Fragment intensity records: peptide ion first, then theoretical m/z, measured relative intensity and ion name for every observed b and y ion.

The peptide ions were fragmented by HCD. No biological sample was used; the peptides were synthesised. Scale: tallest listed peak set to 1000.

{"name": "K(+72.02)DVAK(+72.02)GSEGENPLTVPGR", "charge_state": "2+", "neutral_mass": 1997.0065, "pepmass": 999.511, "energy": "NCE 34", "peaks": [[175.119, 216, "y1"], [316.150, 270, "b2"], [329.193, 1000, "y3"], [415.219, 318, "b3"], [428.262, 235, "y4"], [486.256, 127, "b4"], [529.309, 111, "y5"], [686.372, 52, "b5"], [739.446, 208, "y7"], [830.425, 21, "b7"], [853.489, 118, "y8"], [982.532, 309, "y9"], [1039.553, 161, "y10"], [1145.532, 20, "b10"], [1168.596, 85, "y11"], [1255.628, 99, "y12"], [1312.649, 539, "y13"], [1512.765, 194, "y14"], [1583.802, 137, "y15"]]}

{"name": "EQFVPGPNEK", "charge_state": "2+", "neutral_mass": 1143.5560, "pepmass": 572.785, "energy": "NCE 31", "peaks": [[147.113, 110, "y1"], [258.108, 354, "b2"], [276.155, 60, "y2"], [321.166, 35, "y6²⁺"], [370.701, 1, "y7²⁺"], [390.198, 30, "y3"], [405.177, 219, "b3"], [444.235, 38, "y8²⁺"], [487.251, 138, "y4"], [504.245, 6, "b4"], [544.273, 96, "y5"], [641.325, 1000, "y6"], [740.394, 84, "y7"], [887.462, 38, "y8"]]}

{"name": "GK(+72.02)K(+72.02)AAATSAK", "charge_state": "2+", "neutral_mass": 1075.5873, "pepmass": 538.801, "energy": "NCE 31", "peaks": [[147.113, 491, "y1"], [218.150, 256, "y2"], [258.145, 635, "b2"], [305.182, 188, "y3"], [310.174, 10, "y7²⁺"], [406.230, 216, "y4"], [410.232, 341, "y8²⁺"], [458.261, 367, "b3"], [477.267, 185, "y5"], [510.290, 329, "y9²⁺"], [529.298, 463, "b4"], [548.304, 360, "y6"], [619.341, 1000, "y7"], [819.457, 944, "y8"]]}